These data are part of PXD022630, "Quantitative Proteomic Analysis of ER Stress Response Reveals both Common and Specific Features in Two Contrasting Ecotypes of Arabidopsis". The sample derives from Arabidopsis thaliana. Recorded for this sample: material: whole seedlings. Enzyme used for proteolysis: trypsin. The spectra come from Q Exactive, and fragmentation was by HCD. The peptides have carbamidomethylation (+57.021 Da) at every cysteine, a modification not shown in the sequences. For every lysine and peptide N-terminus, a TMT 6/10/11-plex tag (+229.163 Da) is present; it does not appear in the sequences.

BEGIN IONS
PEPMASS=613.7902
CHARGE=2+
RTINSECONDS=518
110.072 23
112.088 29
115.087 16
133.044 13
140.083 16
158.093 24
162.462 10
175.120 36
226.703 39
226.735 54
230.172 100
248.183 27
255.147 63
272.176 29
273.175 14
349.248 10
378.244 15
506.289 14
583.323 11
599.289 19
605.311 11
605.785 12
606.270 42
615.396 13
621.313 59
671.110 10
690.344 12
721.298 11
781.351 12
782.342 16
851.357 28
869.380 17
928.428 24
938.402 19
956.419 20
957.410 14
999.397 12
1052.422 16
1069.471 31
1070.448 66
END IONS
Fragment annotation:
230.172,tag ion
255.147,y2-NH3
621.313,b3
606.270,y5
175.120,y1
112.088,imm(R-NH3)
272.176,y2
158.093,y1-NH3
506.289,b2
133.044,imm(C(cam))
781.351,b4
721.298,y6
349.248,a1
Possible sequences:
#1 FEDCSSPR, firm
Elemental formula: C48[13C]4H80N13[15N]O18S
Calculated monoisotopic mass: 1225.5600 Da
Precursor error: +4.7 ppm
Share of listed intensity explained: 44%
Cleavages seen: 5 of 7
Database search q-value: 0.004
Observed mass: 1225.566 Da